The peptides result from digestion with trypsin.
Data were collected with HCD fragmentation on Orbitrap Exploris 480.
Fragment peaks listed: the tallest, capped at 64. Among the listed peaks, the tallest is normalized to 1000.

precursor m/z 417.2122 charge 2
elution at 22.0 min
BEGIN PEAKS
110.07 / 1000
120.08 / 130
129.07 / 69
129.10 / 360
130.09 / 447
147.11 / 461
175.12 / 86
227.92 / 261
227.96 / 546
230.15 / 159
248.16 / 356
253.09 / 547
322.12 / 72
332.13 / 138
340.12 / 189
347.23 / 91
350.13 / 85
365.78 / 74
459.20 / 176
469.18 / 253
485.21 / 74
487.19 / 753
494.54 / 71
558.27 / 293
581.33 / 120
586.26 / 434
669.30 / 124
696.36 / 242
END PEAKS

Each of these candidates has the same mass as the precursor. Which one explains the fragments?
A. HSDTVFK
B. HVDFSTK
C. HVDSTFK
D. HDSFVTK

Chosen: D (HDSFVTK). Match counts for b and y ions: 3 for A, 4 for B, 2 for C and 9 for D.

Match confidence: firm, 99%
Ion assignments: 110.07 = Imm-H; 120.08 = Imm-F; 129.10 = y1-H2O; 130.09 = y1-NH3; 147.11 = y1; 230.15 = y2-H2O; 248.16 = y2; 253.09 = b2; 322.12 = b3-H2O; 332.13 = int(DSF-H2O); 340.12 = b3; 347.23 = y3; 350.13 = int(DSF); 459.20 = a4; 469.18 = b4-H2O; 487.19 = b4; 558.27 = a5; 581.33 = y5; 586.26 = b5; 669.30 = b6-H2O; 696.36 = y6